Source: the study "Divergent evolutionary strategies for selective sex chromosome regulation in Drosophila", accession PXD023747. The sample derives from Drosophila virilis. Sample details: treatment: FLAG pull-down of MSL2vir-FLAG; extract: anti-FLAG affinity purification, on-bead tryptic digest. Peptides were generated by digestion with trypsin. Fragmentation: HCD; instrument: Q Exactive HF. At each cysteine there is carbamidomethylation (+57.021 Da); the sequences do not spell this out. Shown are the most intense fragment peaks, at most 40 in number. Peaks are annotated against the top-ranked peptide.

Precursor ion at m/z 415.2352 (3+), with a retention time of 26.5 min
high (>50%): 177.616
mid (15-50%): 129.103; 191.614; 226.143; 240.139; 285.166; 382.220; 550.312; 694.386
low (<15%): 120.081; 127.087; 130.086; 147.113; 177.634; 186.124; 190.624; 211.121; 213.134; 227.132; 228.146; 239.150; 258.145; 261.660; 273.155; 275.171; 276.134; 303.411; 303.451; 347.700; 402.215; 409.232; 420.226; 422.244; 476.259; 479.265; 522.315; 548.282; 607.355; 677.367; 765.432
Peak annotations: y1 (147.11); y2 (275.17); y3 (422.24); y5 (607.36); y6 (694.39); y6++ (347.70); y7 (765.43); b2 (228.15); b3 (285.17); b4 (382.22); b4++ (191.61); b5 (479.27); b5++ (240.14); b6 (550.31); y1-H2O (129.10); y1-NH3 (130.09); y2-NH3 (258.15); y6-NH3 (677.37); b2-NH3 (211.12); b10-H2O++ (476.26); a6 (522.32); precursor-H2O+++ (409.23); internal GK (186.12); internal SGK (273.16); internal FQ (276.13); internal SGKF (420.23); immonium F (120.08)
Putative peptide: ARGPPASGKFQK
Assignment confidence: 99%
PTMs: none
Calculated mass: 1242.6833 Da
Explained intensity: 63%
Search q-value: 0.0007
Measured neutral mass: 1242.684 Da
Order not fixed by the main ion series: A1-R2, G8-K9